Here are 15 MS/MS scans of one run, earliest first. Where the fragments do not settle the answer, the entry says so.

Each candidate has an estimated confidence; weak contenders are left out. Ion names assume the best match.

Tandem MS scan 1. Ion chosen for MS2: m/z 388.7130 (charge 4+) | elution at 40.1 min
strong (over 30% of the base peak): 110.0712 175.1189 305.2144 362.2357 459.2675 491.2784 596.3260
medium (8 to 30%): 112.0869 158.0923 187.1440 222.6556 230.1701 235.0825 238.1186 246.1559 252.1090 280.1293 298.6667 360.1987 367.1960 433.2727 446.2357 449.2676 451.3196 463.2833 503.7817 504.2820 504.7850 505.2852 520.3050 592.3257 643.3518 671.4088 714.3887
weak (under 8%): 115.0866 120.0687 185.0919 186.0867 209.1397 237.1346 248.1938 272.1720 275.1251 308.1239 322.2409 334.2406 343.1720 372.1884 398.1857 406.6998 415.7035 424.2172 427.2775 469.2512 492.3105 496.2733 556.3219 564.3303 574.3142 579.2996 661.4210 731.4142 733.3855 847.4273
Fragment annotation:
110.0712,imm(H)
362.2357,b1+
596.3260,y5+
175.1189,y1+
305.2144,whole tag
459.2675,y4+
491.2784,b2+
360.1987,y3+
298.6667,y5++
252.1090,int NH
367.1960,y6++
112.0869,imm(R-NH3)
463.2833,a2+
592.3257,b3+
158.0923,y1-NH3+
246.1559,y2+
237.1346,int HV
209.1397,int HV-CO
424.2172,y7++
334.2406,a1+
574.3142,b3-H2O+
343.1720,y3-NH3+
733.3855,y6+
847.4273,y7+
415.7035,y7-NH3++
579.2996,y5-NH3+
275.1251,int HH
564.3303,a3+
186.0867,int NA
Top candidate: (tmtpro)-GETLNHHVNAR (prob. 99%)
Mods: a TMTpro tag on the N-terminus | Chemical formula: C59[13C]7H107N21[15N]2O20 | Monoisotopic mass: 1550.8238 Da | Mass error: -0.6 ppm

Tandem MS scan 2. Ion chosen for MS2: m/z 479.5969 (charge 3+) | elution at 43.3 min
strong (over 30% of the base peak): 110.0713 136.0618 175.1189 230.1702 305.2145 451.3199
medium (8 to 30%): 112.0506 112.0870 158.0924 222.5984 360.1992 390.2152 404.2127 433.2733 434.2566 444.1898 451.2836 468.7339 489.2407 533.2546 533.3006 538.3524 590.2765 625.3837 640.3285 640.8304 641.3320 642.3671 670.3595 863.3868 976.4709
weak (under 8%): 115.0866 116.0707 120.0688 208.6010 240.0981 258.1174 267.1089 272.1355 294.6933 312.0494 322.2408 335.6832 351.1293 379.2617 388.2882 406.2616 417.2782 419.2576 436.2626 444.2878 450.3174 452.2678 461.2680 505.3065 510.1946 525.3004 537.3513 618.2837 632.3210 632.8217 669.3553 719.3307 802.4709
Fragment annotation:
175.1189,y1+
305.2145,whole tag
158.0924,y1-NH3+
360.1992,y4+
976.4709,y10+
112.0870,imm(R-NH3)
863.3868,y9+
489.2407,y5+
719.3307,y7+
802.4709,b5-NH3+
618.2837,y6+
272.1355,y3-NH3+
Top candidate: (tmtpro)-RLGSTEEAGGR (prob. 90%)
Mods: a TMTpro tag on the N-terminus | Chemical formula: C52[13C]7H102N18[15N]2O21 | Monoisotopic mass: 1435.7704 Da | Mass error: -1.1 ppm

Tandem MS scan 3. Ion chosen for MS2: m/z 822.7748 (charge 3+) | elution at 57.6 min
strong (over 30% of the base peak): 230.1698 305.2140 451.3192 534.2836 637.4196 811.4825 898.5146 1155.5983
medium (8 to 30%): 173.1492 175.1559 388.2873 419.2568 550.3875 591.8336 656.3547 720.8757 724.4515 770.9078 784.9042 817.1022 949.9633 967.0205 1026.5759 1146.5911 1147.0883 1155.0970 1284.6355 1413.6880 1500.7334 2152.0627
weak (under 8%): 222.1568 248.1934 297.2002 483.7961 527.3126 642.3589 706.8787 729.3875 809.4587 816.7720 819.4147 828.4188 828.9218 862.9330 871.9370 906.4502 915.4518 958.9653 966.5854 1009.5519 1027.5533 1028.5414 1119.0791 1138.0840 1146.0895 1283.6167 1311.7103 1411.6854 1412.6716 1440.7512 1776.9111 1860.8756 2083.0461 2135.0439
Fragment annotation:
451.3192,y1+
534.2836,b2+
305.2140,whole tag
637.4196,y3+
898.5146,y6+
811.4825,y5+
724.4515,y4+
550.3875,y2+
720.8757,b7++
784.9042,b8++
656.3547,b6++
419.2568,b1+
591.8336,b5++
949.9633,b12-H2O++
1026.5759,y7+
1500.7334,y11+
817.1022,parent-NH3+++
967.0205,y12++
828.9218,b9++ isotope
915.4518,b11++
527.3126,b4++
483.7961,b3++
828.4188,b9++
871.9370,b10++
1440.7512,b7+
862.9330,b10-H2O++
1009.5519,y7-NH3+
958.9653,b12++
1311.7103,b6+
906.4502,b11-H2O++
816.7720,parent-H2O+++
966.5854,b3+
819.4147,b9-H2O++
Top candidate: (tmtpro)-NDK(tmtpro)SEEEQSSSSVK(tmtpro) (prob. 99%)
Mods: a TMTpro tag on the N-terminus, a TMTpro tag on K3 and a TMTpro tag on K14 | Chemical formula: C84[13C]21H175N21[15N]6O39 | Monoisotopic mass: 2465.3067 Da | Mass error: -1.7 ppm

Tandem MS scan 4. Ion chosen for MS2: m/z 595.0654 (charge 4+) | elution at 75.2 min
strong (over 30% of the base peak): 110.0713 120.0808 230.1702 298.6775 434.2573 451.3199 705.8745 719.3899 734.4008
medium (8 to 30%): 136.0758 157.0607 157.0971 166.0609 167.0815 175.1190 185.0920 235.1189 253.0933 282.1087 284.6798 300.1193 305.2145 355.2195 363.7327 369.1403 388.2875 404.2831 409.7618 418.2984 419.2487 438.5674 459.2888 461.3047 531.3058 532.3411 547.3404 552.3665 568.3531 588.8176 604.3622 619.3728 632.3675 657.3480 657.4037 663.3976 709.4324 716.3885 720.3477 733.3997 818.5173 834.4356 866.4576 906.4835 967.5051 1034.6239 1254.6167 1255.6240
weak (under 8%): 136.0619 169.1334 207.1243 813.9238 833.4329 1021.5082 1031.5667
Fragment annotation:
120.0808,imm(F)
719.3899,b4+
110.0713,imm(H)
705.8745,y10++
434.2573,b1+
305.2145,whole tag
409.7618,y5++
175.1190,y1+
657.3480,y9++
588.8176,y8++
531.3058,y7++
438.5674,y9+++
866.4576,b5+
547.3404,b2+
818.5173,y5+
604.3622,b3+
967.5051,b6+
Top candidate: (tmtpro)-ELGDFTPHDNEPGK(tmtpro)GR (prob. 99%)
Mods: a TMTpro tag on the N-terminus and a TMTpro tag on K14 | Chemical formula: C91[13C]14H163N25[15N]4O33 | Monoisotopic mass: 2376.2319 Da | Mass error: +0.2 ppm

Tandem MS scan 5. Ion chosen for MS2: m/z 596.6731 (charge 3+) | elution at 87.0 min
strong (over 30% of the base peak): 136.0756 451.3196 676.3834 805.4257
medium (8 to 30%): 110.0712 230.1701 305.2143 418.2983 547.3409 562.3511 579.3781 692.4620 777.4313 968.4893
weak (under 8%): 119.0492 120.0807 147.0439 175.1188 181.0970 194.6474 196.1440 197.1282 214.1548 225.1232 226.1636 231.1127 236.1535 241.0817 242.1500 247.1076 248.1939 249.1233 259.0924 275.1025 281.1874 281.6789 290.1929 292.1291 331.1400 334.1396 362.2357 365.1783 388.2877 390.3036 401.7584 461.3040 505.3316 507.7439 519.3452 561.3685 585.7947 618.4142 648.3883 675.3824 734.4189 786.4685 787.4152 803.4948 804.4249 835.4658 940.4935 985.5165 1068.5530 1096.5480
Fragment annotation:
136.0756,imm(Y)
805.4257,b4+
451.3196,y1+
676.3834,b3+
579.3781,y2+
547.3409,b2+
418.2983,b1+
562.3511,y2-NH3+
692.4620,y3+
305.2143,whole tag
777.4313,a4+
968.4893,b5+
292.1291,int YQ
1096.5480,b6+
561.3685,y2-H2O+
281.6789,y2-NH3++
648.3883,a3+
940.4935,a5+
390.3036,a1+
241.0817,int EE-H2O
214.1548,int QI-CO
803.4948,y4-NH3+
259.0924,int EE
787.4152,b4-H2O+
1068.5530,a6+
242.1500,int QI
226.1636,y1++
519.3452,a2+
290.1929,y2++
Top candidate: (tmtpro)-LEEEYQIQK(tmtpro) (prob. 99%)
Mods: a TMTpro tag on the N-terminus and a TMTpro tag on K9 | Chemical formula: C68[13C]14H132N14[15N]4O25 | Monoisotopic mass: 1786.9962 Da | Mass error: +0.7 ppm

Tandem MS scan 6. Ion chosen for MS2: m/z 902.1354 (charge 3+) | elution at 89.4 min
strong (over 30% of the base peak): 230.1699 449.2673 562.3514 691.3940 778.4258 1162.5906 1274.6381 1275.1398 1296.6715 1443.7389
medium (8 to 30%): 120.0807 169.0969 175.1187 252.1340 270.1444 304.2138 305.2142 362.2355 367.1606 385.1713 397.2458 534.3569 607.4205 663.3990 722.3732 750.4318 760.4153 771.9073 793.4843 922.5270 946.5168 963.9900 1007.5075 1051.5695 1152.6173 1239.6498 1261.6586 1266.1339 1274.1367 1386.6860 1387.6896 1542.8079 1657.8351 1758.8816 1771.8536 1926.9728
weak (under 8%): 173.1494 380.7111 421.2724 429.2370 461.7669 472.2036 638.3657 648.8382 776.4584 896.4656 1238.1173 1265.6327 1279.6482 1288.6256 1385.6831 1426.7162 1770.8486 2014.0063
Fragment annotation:
778.4258,b5+
691.3940,b4+
1296.6715,y9+
1443.7389,y10+
1162.5906,b9+
562.3514,b3+
449.2673,b2+
385.1713,int ESPA
175.1187,y1+
760.4153,b5-H2O+
607.4205,y2+
793.4843,y4+
362.2355,b1+
1542.8079,y11+
1926.9728,y15+
771.9073,y11++
120.0807,imm(F)
534.3569,a3+
1657.8351,y12+
946.5168,b7+
305.2142,whole tag
1239.6498,y8+
1266.1339,b19++ isotope
304.2138,y2++
963.9900,y15++
169.0969,int PA
750.4318,a5+
922.5270,y5+
1152.6173,y7+
663.3990,a4+
252.1340,int PAT-H2O
722.3732,y10++
397.2458,y4++
1261.6586,b10+
1051.5695,y6+
270.1444,int PAT
1007.5075,y16++
1758.8816,y13+
461.7669,y5++
2014.0063,y16+
896.4656,parent-NH3+++
421.2724,a2+
1426.7162,y10-NH3+
1279.6482,y9-NH3+
776.4584,y4-NH3+
1265.6327,b19++
648.8382,y9++
Top candidate: (tmtpro)-GSLESPATDVFGSTEEGEK(tmtpro)R (prob. 99%)
Mods: a TMTpro tag on the N-terminus and a TMTpro tag on K19 | Chemical formula: C103[13C]14H188N26[15N]4O42 | Monoisotopic mass: 2703.3848 Da | Mass error: -0.2 ppm

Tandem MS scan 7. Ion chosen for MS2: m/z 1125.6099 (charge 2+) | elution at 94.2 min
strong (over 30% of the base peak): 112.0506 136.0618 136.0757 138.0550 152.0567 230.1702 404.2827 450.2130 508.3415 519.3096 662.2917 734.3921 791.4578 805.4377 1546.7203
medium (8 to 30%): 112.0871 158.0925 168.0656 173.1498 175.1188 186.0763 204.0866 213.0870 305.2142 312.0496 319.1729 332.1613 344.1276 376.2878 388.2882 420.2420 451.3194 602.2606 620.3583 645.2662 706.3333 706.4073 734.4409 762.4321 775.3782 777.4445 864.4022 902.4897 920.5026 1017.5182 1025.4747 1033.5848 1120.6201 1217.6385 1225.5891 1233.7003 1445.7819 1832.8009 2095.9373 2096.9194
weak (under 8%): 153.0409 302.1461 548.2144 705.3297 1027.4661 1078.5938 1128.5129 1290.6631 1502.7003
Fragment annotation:
791.4578,y5+
519.3096,b2+
805.4377,b5+
508.3415,y2+
404.2827,b1+
1017.5182,b7+
305.2142,whole tag
451.3194,y1+
920.5026,y6+
734.4409,y4+
1445.7819,y11+
376.2878,a1+
777.4445,a5+
1120.6201,y8+
1033.5848,y7+
1233.7003,y9+
1217.6385,b9+
902.4897,b6+
620.3583,b3+
Top candidate: (tmtpro)-VDTNAPDLSLEGPEGK(tmtpro) (prob. 99%)
Mods: a TMTpro tag on the N-terminus and a TMTpro tag on K16 | Chemical formula: C85[13C]14H162N20[15N]4O34 | Monoisotopic mass: 2249.2036 Da | Mass error: +0.7 ppm
Apparently also in the isolation window: (tmtpro)-DNGDGTYTVSYLPDMSGR [z=2] - y1+ 175.1188, y3+ 319.1729, y4+ 450.2130, y6+ 662.2917, b4+ 706.3333, y7+ 775.3782, b6+ 864.4022, y9+ 1025.4747, b7+ 1027.4661, b8+ 1128.5129, y11+ 1225.5891, y14+ 1546.7203, y17+ 1832.8009

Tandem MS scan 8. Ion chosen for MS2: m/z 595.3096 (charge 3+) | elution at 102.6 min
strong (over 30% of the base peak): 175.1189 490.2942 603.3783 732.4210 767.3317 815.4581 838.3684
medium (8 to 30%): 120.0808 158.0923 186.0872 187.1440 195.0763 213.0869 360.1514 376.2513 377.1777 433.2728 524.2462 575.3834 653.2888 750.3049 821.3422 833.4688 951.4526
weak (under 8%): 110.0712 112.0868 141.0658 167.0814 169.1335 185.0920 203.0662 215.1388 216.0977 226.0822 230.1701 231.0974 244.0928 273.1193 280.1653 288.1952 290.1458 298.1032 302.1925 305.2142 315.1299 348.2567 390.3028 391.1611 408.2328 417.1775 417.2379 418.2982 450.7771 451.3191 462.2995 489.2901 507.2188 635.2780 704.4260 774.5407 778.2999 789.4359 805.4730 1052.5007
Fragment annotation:
490.2942,b3+
603.3783,b4+
838.3684,y7+
732.4210,b5+
175.1189,y1+
767.3317,y6+
815.4581,b6-H2O+
833.4688,b6+
575.3834,a4+
524.2462,y4+
213.0869,int ET-H2O
187.1440,int TI-CO
376.2513,b1+
377.1777,y3+
653.2888,y5+
433.2728,b2+
120.0808,imm(F)
951.4526,y8+
186.0872,int AN
821.3422,y7-NH3+
360.1514,y3-NH3+
158.0923,y1-NH3+
750.3049,y6-NH3+
315.1299,int ANE
244.0928,int NE
1052.5007,y9+
305.2142,whole tag
273.1193,y2-NH3+
704.4260,a5+
507.2188,y4-NH3+
635.2780,y5-H2O+
805.4730,a6+
112.0868,imm(R-NH3)
462.2995,a3+
215.1388,int TI
290.1458,y2+
231.0974,int ET
348.2567,a1+
226.0822,int NE-H2O
203.0662,int SD
216.0977,int NE-CO
391.1611,int NEF
Top candidate: (tmtpro)-AGGIETIANEFSDR (prob. 99%)
Mods: a TMTpro tag on the N-terminus | Chemical formula: C70[13C]7H123N19[15N]2O27 | Monoisotopic mass: 1782.9073 Da | Mass error: -0.2 ppm

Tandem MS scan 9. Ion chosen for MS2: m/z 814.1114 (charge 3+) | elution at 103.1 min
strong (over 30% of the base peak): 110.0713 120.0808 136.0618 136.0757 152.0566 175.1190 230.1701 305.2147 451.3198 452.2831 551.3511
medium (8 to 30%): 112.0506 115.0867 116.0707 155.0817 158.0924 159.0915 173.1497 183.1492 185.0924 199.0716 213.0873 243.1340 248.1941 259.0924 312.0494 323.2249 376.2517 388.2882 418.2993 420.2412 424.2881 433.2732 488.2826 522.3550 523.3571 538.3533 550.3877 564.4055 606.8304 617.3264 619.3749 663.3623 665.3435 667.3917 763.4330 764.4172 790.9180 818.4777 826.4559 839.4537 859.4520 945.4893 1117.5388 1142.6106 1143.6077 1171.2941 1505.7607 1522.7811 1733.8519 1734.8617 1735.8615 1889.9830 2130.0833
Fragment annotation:
175.1190,y1+
305.2147,whole tag
452.2831,b1+
120.0808,imm(F)
551.3511,b2+
488.2826,y4+
945.4893,y13++
763.4330,b4+
523.3571,a2+
424.2881,a1+
859.4520,y7+
839.4537,y11++
617.3264,y5+
1117.5388,y9+
158.0924,y1-NH3+
1889.9830,y13+
Top candidate: (tmtpro)-FVPDQK(tmtpro)EELEEAIER (prob. 99%)
Mods: a TMTpro tag on the N-terminus and a TMTpro tag on K6 | Chemical formula: C96[13C]14H176N22[15N]4O35 | Monoisotopic mass: 2439.3143 Da | Mass error: -0.8 ppm

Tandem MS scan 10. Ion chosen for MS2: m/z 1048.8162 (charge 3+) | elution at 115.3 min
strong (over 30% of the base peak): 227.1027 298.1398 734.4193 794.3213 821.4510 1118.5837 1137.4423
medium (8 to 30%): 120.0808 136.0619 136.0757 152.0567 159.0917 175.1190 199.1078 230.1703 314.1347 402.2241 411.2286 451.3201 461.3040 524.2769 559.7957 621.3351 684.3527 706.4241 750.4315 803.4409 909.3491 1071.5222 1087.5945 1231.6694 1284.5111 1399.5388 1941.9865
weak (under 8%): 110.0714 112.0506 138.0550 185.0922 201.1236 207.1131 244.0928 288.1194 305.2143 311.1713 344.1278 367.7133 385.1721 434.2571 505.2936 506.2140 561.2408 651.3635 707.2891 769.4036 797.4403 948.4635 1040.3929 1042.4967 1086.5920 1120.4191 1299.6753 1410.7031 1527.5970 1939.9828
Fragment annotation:
821.4510,b5+
227.1027,int PE
734.4193,b4+
298.1398,int PEA
1137.4423,y10+
794.3213,y7+
1118.5837,b8+
621.3351,b3+
120.0808,imm(F)
1284.5111,y11+
803.4409,b5-H2O+
175.1190,y1+
909.3491,y8+
461.3040,b2+
1231.6694,b9+
199.1078,int PE-CO
314.1347,int SPE
1399.5388,y12+
706.4241,a4+
385.1721,int SPEA
305.2143,whole tag
506.2140,y4+
1040.3929,y9+
244.0928,int ADG
201.1236,int IS
1120.4191,y10-NH3+
1527.5970,y14+
344.1278,int PMD
707.2891,y6+
185.0922,int SP
288.1194,int TAD
Top candidate: (tmtpro)-GVC(cam)ISPEAIVTADGADFPMDSSNGNC(cam)R (prob. 99%)
Mods: a TMTpro tag on the N-terminus, carbamidomethylation on C3 and carbamidomethylation on C26 | Chemical formula: C123[13C]7H207N35[15N]2O47S3 | Monoisotopic mass: 3143.4283 Da | Mass error: -0.5 ppm

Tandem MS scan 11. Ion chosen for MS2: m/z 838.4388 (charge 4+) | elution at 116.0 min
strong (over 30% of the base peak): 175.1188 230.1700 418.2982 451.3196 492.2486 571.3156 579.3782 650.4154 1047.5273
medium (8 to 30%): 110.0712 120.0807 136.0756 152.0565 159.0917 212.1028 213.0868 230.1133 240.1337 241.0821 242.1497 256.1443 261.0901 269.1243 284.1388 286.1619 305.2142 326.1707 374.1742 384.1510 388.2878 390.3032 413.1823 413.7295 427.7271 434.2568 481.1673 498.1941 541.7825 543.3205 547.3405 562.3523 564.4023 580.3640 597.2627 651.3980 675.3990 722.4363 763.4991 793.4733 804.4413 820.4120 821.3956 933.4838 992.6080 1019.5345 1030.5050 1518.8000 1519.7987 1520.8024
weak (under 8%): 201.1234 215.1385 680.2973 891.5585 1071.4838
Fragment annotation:
451.3196,y1+
1047.5273,b6+
650.4154,y3+
579.3782,y2+
418.2982,b1+
547.3405,b2+
933.4838,b5+
305.2142,whole tag
804.4413,b4+
675.3990,b3+
763.4991,y4+
384.1510,int PGND
562.3523,y2-NH3+
597.2627,int PGNDNV
1019.5345,a6+
1030.5050,b6-NH3+
269.1243,int NPG
498.1941,int PGNDN
374.1742,int IME
992.6080,y6+
390.3032,a1+
891.5585,y5+
Top candidate: (tmtpro)-LEQEENPGNDNVTIMELQTQLAQK(tmtpro) (prob. 99%)
Mods: a TMTpro tag on the N-terminus and a TMTpro tag on K24 | Chemical formula: C130[13C]14H238N34[15N]4O50S | Monoisotopic mass: 3349.7321 Da | Mass error: -1.8 ppm

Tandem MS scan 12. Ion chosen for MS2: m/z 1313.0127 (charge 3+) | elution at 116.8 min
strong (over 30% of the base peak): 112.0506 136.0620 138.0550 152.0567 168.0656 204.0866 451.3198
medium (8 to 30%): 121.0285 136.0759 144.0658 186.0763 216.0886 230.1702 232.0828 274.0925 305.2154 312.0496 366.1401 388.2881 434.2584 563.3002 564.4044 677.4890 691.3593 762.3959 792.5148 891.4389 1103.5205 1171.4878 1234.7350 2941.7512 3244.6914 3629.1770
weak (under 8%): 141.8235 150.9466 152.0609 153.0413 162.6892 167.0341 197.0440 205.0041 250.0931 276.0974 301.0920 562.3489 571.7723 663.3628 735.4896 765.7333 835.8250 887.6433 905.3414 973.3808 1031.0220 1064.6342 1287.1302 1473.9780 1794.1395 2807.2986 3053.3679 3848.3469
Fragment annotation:
451.3198,y1+
891.4389,b5+
677.4890,y3+
434.2584,b1+
563.3002,b2+
305.2154,whole tag
564.4044,y2+
691.3593,b3+
1103.5205,b7+
762.3959,b4+
1234.7350,y9+
792.5148,y4+
136.0759,imm(Y)
1064.6342,y7+
663.3628,a3+
Top candidate: (tmtpro)-EEQAEPDGTEEADK(tmtpro)SAYLMGLNSADLLK(tmtpro) (prob. 90%)
Mods: a TMTpro tag on the N-terminus, a TMTpro tag on K14 and a TMTpro tag on K28 | Chemical formula: C151[13C]21H277N35[15N]6O60S | Monoisotopic mass: 3936.0132 Da | Mass error: +0.8 ppm

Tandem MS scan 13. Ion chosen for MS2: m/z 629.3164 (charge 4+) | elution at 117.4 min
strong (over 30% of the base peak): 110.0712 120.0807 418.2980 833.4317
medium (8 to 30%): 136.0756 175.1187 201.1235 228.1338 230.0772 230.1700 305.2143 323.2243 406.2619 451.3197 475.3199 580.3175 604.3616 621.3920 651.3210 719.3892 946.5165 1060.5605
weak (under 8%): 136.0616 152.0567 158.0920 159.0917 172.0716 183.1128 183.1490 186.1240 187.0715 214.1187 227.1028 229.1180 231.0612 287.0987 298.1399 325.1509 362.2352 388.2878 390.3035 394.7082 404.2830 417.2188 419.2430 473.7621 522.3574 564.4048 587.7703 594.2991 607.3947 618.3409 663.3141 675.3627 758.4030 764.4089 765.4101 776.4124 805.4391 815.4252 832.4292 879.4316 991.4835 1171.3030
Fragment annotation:
120.0807,imm(F)
406.2619,b1+
651.3210,y6+
305.2143,whole tag
175.1187,y1+
228.1338,int LGG
475.3199,a2+
879.4316,y8+
675.3627,b4+
618.3409,b3+
764.4089,y7+
287.0987,int NGD
158.0920,y1-NH3+
594.2991,y5+
758.4030,b5-H2O+
776.4124,b5+
Top candidate: (tmtpro)-TPDGTENGDFLALDLGGTNFR (prob. 90%)
Mods: a TMTpro tag on the N-terminus | Chemical formula: C103[13C]7H169N27[15N]2O38 | Monoisotopic mass: 2513.2359 Da | Mass error: +0.2 ppm

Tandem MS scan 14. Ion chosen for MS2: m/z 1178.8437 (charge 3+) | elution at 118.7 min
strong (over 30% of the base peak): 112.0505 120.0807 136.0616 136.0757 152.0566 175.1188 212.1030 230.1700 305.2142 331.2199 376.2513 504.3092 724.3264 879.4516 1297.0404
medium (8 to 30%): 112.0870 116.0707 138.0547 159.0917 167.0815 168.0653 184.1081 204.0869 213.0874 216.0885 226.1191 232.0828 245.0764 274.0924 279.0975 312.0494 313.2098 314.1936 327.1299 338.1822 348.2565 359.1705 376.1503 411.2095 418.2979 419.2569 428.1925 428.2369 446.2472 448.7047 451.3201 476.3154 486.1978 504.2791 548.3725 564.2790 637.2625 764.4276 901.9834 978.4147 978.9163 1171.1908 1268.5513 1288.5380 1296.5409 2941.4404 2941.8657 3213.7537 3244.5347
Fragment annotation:
175.1188,y1+
504.3092,b2+
879.4516,b5+
376.2513,b1+
331.2199,y2+
136.0757,imm(Y)
305.2142,whole tag
120.0807,imm(F)
376.1503,int PYD
359.1705,int PNF
112.0870,imm(R-NH3)
476.3154,a2+
313.2098,y2-H2O+
446.2472,y3+
348.2565,a1+
428.2369,y3-H2O+
764.4276,b4+
637.2625,int PNFYD
314.1936,y2-NH3+
327.1299,int DPN
428.1925,y6++
Top candidate: (tmtpro)-AQPYDPNFYDETYDYGGFTMM(ox)FDDRR (prob. 65%); else (tmtpro)-AQPYDPNFYDETYDYGGFTM(ox)MFDDRR (prob. 25%)
The peaks do not settle the modification site.

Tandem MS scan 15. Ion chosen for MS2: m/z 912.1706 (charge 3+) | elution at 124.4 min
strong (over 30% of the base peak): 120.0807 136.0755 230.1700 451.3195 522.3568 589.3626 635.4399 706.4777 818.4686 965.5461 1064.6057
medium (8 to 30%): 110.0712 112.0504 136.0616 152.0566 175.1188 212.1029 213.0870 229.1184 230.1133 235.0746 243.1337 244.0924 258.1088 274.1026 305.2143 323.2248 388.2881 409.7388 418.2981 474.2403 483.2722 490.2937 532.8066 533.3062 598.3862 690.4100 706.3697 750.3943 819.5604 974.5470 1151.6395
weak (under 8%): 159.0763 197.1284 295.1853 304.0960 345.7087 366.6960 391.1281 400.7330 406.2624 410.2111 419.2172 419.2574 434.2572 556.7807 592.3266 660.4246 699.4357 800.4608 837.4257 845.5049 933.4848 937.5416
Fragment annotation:
451.3195,y1+
522.3568,y2+
120.0807,imm(F)
589.3626,b3+
818.4686,b5+
1064.6057,b7+
965.5461,b6+
706.4777,y4+
635.4399,y3+
305.2143,whole tag
819.5604,y5+
690.4100,b4+
490.2937,b2+
1151.6395,b8+
235.0746,int SM(ox)
212.1029,int TQ-H2O
230.1133,int TQ
274.1026,int SAD
937.5416,a6+
800.4608,b5-H2O+
159.0763,int SA
419.2574,b1+
Top candidate: (tmtpro)-NAVTQFVSSM(ox)SASADVLALAK(tmtpro) (prob. 99%)
Mods: a TMTpro tag on the N-terminus, oxidation on M10 and a TMTpro tag on K21 | Chemical formula: C107[13C]14H202N26[15N]4O38S | Monoisotopic mass: 2733.4868 Da | Mass error: +1.2 ppm

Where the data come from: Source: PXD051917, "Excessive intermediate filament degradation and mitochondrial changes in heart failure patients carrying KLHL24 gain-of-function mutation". Source species: Homo sapiens. For digestion, trypsin was used. The instrument was Orbitrap Exploris 480, and the fragmentation method was HCD.